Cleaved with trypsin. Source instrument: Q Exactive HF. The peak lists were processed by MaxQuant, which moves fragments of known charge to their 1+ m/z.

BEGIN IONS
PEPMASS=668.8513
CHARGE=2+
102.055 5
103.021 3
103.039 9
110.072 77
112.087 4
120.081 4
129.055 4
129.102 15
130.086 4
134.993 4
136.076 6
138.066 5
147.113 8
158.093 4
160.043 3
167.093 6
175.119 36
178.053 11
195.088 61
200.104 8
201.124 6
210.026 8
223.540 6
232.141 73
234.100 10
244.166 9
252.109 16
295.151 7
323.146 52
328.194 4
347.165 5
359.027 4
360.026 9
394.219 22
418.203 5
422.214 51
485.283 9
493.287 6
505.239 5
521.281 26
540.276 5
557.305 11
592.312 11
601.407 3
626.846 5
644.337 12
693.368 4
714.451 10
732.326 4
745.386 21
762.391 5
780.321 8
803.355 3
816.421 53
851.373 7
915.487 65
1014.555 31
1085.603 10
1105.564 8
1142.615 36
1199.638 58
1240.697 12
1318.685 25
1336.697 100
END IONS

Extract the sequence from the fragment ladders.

The precursor has m/z 668.8513 and charge 2+, which gives a neutral mass of 1335.688 Da.

y series | from C-terminus | start H2O + H+ (19.018):
y1 175.119: +156.101 = R
y2 232.141: +57.022 = G
y3 347.165: +115.024 = D
y5 557.305: +210.140 = perhaps L/I + P (order unknown)
y6 644.337: +87.032 = S
y7 745.386: +101.049 = T
y8 816.421: +71.035 = A
y9 915.487: +99.066 = V
y10 1014.555: +99.068 = V
y11 1085.603: +71.048 = A
y12 1142.615: +57.012 = G
y13 1199.638: +57.023 = G
Gap between the last y ion and the whole peptide (MH+): 137.06 = H

b series | from N-terminus | start H+ (1.007):
b2 195.088: +194.081 = perhaps G + H (order unknown)
b3 252.109: +57.021 = G
b4 323.146: +71.037 = A
b5 422.214: +99.068 = V
b6 521.281: +99.067 = V
b8 693.368: +172.087 = perhaps A + T (order unknown)
b(n) 1105.564: +412.196 = an unresolved gap
Mass difference, last b ion to MH+ minus H2O: 213.12 = perhaps G + R, or N + V (order unknown)

Sequence with mass gaps: HGGAVVATS[210.140 Da]DGR.

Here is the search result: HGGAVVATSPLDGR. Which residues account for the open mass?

Gap 210.140 -> PL (210.137)
Calculated mass 1335.690 Da; observed 1335.688 Da.

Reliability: near certain
Annotation: {"y1 +R": 175.119, "y2 +G": 232.141, "y3 +D": 347.165, "y5 +PL": 557.305, "y6 +S": 644.337, "y7 +T": 745.386, "y8 +A": 816.421, "y9 +V": 915.487, "y10 +V": 1014.555, "y11 +A": 1085.603, "y12 +G": 1142.615, "y13 +G": 1199.638, "b2 +HG": 195.088, "b3 +G": 252.109, "b4 +A": 323.146, "b5 +V": 422.214, "b6 +V": 521.281, "b8 +AT": 693.368, "b12": 1105.564, "y1-NH3": 158.093, "y5-NH3": 540.276, "b3-H2O": 234.100, "b9-H2O": 762.391, "a2": 167.093, "a4": 295.151, "a5": 394.219, "a6": 493.287, "parent": 1336.697, "imm(H)": 110.072, "imm(R-NH3)": 112.087}